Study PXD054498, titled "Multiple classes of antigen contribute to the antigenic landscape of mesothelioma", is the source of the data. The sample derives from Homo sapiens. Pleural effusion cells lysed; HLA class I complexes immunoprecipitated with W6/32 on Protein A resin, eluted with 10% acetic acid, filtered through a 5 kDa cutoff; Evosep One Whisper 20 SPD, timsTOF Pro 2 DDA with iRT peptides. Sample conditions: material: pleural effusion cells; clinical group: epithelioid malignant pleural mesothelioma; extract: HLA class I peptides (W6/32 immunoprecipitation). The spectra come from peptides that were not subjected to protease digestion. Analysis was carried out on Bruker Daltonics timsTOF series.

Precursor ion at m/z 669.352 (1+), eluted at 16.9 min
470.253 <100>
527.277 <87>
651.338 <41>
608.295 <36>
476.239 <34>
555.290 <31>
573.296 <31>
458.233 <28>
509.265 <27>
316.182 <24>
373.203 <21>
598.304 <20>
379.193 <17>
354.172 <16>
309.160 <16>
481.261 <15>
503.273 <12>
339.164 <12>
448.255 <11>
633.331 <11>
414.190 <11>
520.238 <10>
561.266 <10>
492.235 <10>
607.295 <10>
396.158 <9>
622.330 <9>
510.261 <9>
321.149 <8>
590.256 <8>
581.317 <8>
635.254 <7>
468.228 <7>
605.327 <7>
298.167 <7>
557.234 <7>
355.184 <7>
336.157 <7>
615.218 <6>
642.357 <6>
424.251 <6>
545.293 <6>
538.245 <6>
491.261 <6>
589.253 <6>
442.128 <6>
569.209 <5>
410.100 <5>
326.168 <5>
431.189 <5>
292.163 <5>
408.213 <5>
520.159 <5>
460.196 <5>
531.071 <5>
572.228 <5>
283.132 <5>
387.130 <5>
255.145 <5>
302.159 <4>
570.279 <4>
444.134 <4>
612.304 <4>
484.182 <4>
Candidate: AAGPGPSL - 0.99
Share of listed intensity explained: 44% | Bonds covered: 5 of 7 | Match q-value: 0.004 | Protein's organism: Homo sapiens | Neutral mass: 668.345 Da
Labelled peaks:
283.13: internal AGPG
298.17: y3-H2O+
316.18: y3+
336.16: b5-H2O+
339.16: internal PGPS
354.17: b5+
373.20: y4+
470.25: y5+
509.27: y6-H2O+
510.26: y6-H2O+ isotope
520.24: b7-H2O+
527.28: y6+
598.30: y7+
651.34: precursor-H2O+